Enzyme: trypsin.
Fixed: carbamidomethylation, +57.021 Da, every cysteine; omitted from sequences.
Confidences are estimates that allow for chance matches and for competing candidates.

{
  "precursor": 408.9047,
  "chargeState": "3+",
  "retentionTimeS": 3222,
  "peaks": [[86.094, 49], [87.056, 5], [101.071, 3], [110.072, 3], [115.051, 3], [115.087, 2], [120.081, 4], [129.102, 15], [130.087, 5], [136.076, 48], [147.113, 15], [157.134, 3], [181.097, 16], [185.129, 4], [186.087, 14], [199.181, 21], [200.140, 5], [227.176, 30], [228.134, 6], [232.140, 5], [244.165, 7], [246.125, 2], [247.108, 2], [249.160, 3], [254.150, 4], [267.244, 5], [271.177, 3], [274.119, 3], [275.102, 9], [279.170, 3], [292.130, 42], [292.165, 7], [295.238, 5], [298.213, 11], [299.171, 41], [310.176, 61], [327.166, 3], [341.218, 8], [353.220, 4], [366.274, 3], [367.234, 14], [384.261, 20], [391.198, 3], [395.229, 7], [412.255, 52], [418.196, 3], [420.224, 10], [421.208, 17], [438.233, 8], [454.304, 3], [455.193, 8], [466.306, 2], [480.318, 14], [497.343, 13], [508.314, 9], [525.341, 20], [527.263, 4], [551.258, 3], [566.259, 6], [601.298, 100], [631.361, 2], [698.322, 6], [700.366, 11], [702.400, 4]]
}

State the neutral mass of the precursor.
1223.692 Da; that is (m/z − 1.00728) times 3.

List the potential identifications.
ILANLVYQYK (99%)

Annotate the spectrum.
  601.30 y4+
  310.18 y2+
  412.26 b4+
  136.08 Imm-Y
  292.13 internal-YQ
  299.17 internal-LAN
  227.18 b2+
  199.18 a2+
  525.34 b5+
  384.26 a4+
  421.21 y3-NH3+
  147.11 y1+
  129.10 y1-H2O+
  186.09 internal-AN
  497.34 a5+
  298.21 b3+
  700.37 y5+
  420.22 y3-H2O+
  508.31 b5-NH3+
  438.23 y3+
  455.19 internal-YQY
  292.17 y2-H2O+
  395.23 b4-NH3+
  228.13 internal-NL
  200.14 internal-NL-CO
  130.09 y1-NH3+
  87.06 Imm-N
  185.13 internal-LA
  391.20 internal-VYQ
  101.07 Imm-Q
  157.13 internal-LA-CO

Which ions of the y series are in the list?
y1, y2, y3, y4 and y5.

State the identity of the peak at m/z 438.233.
The peak at m/z 438.233 is the ion y3+, which here means the last 3 residues (QYK), charge 1+.

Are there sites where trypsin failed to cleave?
None were missed.

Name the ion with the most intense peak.
mz=601.298; ion=y4+; description=the last 4 residues (YQYK), charge 1+